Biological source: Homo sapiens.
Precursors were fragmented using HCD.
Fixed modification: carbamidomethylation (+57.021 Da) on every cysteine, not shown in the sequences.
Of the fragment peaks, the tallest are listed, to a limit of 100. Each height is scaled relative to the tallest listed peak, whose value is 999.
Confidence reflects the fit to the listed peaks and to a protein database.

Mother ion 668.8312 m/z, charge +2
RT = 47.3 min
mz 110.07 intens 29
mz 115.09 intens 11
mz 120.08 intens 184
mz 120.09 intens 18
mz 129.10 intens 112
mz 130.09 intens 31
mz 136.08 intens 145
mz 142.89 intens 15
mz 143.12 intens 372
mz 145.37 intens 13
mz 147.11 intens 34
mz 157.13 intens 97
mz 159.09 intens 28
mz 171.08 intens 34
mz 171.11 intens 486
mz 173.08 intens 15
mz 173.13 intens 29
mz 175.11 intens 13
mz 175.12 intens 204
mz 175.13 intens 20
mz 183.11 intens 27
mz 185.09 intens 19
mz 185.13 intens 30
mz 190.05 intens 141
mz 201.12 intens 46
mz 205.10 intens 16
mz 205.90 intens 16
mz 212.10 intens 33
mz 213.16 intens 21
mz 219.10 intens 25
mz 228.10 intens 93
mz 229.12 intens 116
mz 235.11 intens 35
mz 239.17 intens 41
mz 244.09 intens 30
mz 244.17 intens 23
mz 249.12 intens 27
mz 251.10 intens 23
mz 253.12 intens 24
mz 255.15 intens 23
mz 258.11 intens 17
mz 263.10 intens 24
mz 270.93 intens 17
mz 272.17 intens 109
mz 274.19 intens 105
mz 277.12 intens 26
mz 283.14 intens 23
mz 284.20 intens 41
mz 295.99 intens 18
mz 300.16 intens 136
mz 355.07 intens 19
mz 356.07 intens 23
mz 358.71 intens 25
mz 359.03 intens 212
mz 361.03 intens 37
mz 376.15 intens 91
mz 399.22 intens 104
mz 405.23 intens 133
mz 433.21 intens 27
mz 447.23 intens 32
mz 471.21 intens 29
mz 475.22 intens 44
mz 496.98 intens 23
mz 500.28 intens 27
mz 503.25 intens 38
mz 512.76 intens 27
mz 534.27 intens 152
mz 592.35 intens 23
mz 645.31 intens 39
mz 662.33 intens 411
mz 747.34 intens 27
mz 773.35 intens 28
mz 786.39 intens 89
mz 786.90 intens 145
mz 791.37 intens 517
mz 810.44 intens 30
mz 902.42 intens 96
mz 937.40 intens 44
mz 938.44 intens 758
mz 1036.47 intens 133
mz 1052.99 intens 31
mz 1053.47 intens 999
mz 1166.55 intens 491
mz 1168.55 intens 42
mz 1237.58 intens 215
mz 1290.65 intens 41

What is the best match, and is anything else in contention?
VALDFEQEMVR (confidence 99%)

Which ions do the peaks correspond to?
1053.47 y8 | 938.44 y7 | 791.37 y6 | 1166.55 y9 | 171.11 b2 | 662.33 y5 | 143.12 a2 | 1237.58 y10 | 175.12 y1 | 120.08 imm(F) | 534.27 y4 | 300.16 internal ALD | 405.23 y3 | 229.12 internal LD | 274.19 y2 | 399.22 b4 | 157.13 internal AL-CO | 201.12 internal LD-CO | 284.20 b3 | 645.31 y5-NH3 | 235.11 internal DF-CO | 447.23 internal ALDF | 185.13 internal AL | 773.35 y6-H2O | 249.12 internal FE-CO | 277.12 internal FE | 263.10 internal DF | 258.11 internal EQ

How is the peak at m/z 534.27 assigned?
m/z: 534.27 | Ion: y4 | Description: the last 4 residues (EMVR), charge 1+

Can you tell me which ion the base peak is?
The ion y8 accounts for m/z 1053.47: the last 8 residues (DFEQEMVR), charge 1+.